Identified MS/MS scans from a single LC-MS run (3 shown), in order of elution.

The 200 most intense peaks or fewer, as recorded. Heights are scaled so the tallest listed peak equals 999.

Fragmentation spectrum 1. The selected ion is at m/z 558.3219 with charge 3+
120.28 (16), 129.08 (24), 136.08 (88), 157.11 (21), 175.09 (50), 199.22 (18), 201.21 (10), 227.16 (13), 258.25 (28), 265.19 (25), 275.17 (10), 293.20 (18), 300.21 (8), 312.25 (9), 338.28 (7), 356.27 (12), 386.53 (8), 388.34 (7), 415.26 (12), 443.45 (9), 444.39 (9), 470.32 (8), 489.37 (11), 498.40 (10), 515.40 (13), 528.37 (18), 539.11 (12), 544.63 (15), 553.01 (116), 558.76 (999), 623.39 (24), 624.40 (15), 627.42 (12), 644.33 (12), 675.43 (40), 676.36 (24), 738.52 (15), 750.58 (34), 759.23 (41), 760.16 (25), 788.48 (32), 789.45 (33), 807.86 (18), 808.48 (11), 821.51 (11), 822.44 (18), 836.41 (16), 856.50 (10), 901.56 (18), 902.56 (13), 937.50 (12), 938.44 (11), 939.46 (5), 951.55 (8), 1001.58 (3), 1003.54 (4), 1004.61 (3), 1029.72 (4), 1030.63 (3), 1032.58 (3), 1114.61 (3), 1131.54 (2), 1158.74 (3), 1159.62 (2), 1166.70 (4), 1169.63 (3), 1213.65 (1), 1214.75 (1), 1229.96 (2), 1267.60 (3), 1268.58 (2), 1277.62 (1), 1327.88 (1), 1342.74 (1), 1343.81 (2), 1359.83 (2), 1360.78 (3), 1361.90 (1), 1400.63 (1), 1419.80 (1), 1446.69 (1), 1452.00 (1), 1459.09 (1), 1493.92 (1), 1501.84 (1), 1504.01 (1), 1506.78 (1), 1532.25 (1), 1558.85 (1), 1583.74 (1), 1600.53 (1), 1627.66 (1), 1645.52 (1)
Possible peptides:
#1 REELFLLQEALRR 99%
Formula: C74H125N23O21
Error: +1.1 ppm
Share of listed intensity explained: 16%
Protein's organism: Mus musculus
Measured neutral mass: 1671.944 Da
Interpreted peaks: y1 = 175.09, y12++ = 759.23, b5 = 675.43, b6 = 788.48, a1 = 129.08, y1-H2O = 157.11, b4 = 528.37, b7 = 901.56, imm F = 120.28, y4 = 515.40, y5 = 644.33, y5-NH3 = 627.42, b3 = 415.26, y4-NH3 = 498.40, y7++ = 443.45, b5++ = 338.28, b8 = 1029.72, b9 = 1158.74, b9 iso1 = 1159.62, b11 = 1342.74

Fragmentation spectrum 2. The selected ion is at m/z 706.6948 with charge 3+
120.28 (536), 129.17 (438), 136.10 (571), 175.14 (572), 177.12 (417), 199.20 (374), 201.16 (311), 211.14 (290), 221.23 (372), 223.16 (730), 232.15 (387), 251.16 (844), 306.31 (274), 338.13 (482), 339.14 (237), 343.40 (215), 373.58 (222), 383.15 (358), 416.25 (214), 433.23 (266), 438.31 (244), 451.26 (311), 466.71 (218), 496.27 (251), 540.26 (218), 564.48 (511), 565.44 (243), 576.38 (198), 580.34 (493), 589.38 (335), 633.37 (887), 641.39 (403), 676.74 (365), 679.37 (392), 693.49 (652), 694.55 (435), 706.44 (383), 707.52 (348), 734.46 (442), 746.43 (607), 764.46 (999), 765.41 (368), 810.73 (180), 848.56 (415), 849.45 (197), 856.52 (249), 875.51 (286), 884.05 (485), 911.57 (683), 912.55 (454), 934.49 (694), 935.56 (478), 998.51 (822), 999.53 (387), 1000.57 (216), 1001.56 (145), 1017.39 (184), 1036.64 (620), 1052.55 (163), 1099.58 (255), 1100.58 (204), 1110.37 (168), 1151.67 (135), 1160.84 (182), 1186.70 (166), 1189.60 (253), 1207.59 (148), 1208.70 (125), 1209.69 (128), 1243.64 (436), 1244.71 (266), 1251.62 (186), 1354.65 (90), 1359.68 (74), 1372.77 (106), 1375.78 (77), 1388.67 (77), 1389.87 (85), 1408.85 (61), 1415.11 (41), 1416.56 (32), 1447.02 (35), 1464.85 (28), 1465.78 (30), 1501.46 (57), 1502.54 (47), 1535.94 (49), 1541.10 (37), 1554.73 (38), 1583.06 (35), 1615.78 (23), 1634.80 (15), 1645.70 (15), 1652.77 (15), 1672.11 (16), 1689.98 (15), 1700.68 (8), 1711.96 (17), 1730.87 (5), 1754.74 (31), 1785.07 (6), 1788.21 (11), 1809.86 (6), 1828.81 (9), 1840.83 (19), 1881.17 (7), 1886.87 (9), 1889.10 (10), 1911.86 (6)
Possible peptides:
#1 HLPPMGLEGSTSFAELLYR 99%
Formula: C96H148N24O28S
Error: +0.5 ppm
Share of listed intensity explained: 53%
Protein's organism: Mus musculus
Measured neutral mass: 2117.063 Da
Interpreted peaks: y6 = 764.46, b6 = 633.37, b2 = 251.16, y8 = 998.51, a2 or b4++ = 223.16, y17++ = 934.49, y7 = 911.57, y5 = 693.49, b7 = 746.43, y1 = 175.14, imm Y = 136.10, imm F = 120.28, y4 = 564.48, y2 = 338.13, y7 iso1 = 912.55, y11 = 1243.64, y8 iso1 = 999.53, y6 iso1 = 765.41, y3 = 451.26, b8 = 875.51, y3-H2O = 433.23, y11 iso1 = 1244.71, y9 = 1099.58, b12-H2O = 1189.60, b8++ = 438.31, y4 iso1 = 565.44, b7++ = 373.58, b9++ = 466.71, y9 iso1 = 1100.58, b5 = 576.38, y10 = 1186.70, b12 = 1207.59, b12 iso1 = 1208.70, y12 = 1372.77, b13 = 1354.65, b15 = 1554.73

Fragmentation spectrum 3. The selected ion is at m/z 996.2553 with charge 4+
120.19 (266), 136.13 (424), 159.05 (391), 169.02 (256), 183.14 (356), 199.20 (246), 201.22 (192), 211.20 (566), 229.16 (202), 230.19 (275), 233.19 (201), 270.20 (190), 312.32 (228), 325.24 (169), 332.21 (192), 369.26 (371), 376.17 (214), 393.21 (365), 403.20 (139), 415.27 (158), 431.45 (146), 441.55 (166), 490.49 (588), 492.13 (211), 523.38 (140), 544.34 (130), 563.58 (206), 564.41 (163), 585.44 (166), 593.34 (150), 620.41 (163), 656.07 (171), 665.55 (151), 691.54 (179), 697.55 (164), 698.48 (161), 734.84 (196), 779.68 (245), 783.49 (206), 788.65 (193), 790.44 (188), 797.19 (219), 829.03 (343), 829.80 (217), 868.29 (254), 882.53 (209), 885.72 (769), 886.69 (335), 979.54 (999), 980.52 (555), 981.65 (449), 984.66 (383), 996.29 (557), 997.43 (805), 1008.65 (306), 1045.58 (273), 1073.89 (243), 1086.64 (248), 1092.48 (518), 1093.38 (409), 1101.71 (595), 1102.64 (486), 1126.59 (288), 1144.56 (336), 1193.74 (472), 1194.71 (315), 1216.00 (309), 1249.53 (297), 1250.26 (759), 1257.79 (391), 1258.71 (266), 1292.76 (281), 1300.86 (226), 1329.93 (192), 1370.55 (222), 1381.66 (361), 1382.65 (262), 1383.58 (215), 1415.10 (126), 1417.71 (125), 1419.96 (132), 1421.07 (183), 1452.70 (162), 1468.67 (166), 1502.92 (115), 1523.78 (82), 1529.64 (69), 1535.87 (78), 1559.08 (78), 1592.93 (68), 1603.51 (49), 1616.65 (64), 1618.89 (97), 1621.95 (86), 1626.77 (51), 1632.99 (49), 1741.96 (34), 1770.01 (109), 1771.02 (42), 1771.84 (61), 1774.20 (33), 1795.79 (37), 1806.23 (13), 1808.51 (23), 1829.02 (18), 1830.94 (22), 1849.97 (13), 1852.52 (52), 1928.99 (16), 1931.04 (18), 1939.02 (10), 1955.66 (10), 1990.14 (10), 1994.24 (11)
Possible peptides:
#1 TGLLHALSFRDSPFGGLPTFSLAQSPASFPPEASEPPR 99%
Formula: C182H273N47O54
Error: -3.5 ppm
Share of listed intensity explained: 34%
Protein's organism: Mus musculus
Measured neutral mass: 3980.992 Da
Interpreted peaks: y9 = 979.54, b17++ = 885.72, b21++ = 1101.71, y9++ = 490.49, y9 iso1 = 980.52, b23++ = 1193.74, b24++ = 1257.79, b2 = 159.05, b19++ = 984.66, y3 = 369.26, y7++ = 393.21, y13 = 1381.66, b16++ = 829.03, y10 = 1126.59, imm F = 120.19, y13 iso1 = 1382.65, y8 = 882.53, y14++ or b21+++ = 734.84, y13++ = 691.54, y5 = 585.44, y14 = 1468.67, b6 = 593.34, b28-H2O++ = 1419.96, b17 = 1770.01, b17 iso1 = 1771.02, a17 = 1741.96

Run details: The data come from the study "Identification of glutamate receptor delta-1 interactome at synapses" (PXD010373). Source organism: Mus musculus. The study maps proteins that bind the glutamate receptor delta-1 (GluD1) at developing synapses, to explain how it organises inhibitory synapses. GluD1 was immunoprecipitated from synaptic membrane fractions of postnatal day 15 mouse brains in three independent replicates, each compared with a control pull-down using total rabbit IgG. Sample details: strain: Swiss; material: brain synaptic membrane fraction; time: postnatal day 15; extract: immunoprecipitation, on-bead tryptic digest. The peptides result from digestion with trypsin. Fragmentation by HCD; spectra measured on Orbitrap Fusion Lumos. Low-resolution MS/MS; allow 0.5 m/z on fragment masses.